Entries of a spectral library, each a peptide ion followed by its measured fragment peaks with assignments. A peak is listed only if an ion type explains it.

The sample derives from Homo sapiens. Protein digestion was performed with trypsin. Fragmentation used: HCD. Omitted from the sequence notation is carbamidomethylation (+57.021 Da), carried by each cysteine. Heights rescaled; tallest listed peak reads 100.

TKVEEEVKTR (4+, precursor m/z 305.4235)
175.1195 30 y1
201.1241 26 VE-CO internal
202.6355 11 y3^2
212.1401 20 b2-H2O
228.1718 5 KV internal
229.1190 15 VE internal
230.1511 12 b2
231.0991 10 EE-CO internal
241.0820 22 EE-H2O internal
252.1697 56 y4^2
259.0938 13 EE internal
276.1676 88 y2
300.9210 9 prec-H2O^4
301.1730 10 prec-H2O^4 M+1
307.6856 37 y5-H2O^2
329.2210 5 b3
372.2068 50 y6-H2O^2
373.2130 52 y9^3
381.2119 21 y6^2
387.2393 11 y3-NH3
404.2625 100 y3
436.7283 79 y7-H2O^2
440.2542 4 b4-H2O
445.7333 29 y7^2
486.2585 4 y8-H2O^2
495.2686 39 y8^2
503.3315 37 y4
614.3611 4 y5-H2O
632.3733 22 y5
744.3987 4 y6-NH3
761.4191 23 y6
890.4586 5 y7
Estimated probability: 0.99